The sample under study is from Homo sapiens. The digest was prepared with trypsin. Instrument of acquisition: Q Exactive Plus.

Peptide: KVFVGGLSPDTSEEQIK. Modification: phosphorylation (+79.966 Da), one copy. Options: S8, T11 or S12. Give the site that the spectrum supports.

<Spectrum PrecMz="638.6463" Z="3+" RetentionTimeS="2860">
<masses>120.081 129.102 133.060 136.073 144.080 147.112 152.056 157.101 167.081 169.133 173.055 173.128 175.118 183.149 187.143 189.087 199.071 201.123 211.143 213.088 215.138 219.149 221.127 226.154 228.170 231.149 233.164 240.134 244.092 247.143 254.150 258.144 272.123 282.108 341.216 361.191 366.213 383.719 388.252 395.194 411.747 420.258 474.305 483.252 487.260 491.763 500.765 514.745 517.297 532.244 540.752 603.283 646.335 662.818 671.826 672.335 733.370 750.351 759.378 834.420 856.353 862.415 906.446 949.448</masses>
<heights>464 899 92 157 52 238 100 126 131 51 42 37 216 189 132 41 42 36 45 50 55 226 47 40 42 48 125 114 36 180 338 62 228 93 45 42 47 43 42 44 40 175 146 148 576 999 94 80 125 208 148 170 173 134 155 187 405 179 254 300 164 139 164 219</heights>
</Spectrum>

A fit to b10^2+ at 540.752, y7 at 834.420 and y8 at 949.448 is obtained with S8 and not with T11. S8, not S12, is consistent with y6 at 733.370, y7 at 834.420 and y8 at 949.448. The site turns out to be S8: KVFVGGLS(ph)PDTSEEQIK.

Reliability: 0.99
Ion assignments:
y1 147.112
y3 388.252
y4 517.297
y5 646.335
y6 733.370
y7 834.420
y8 949.448
b2 228.170
b4 474.305
b9^2+ 483.252
b10^2+ 540.752
y1-18 129.102
y9-18^2+ 514.745
y13-98^2+ 671.826
b2-17 211.143
b10-98^2+ 491.763
b10-17^2+ 532.244
immonium F 120.081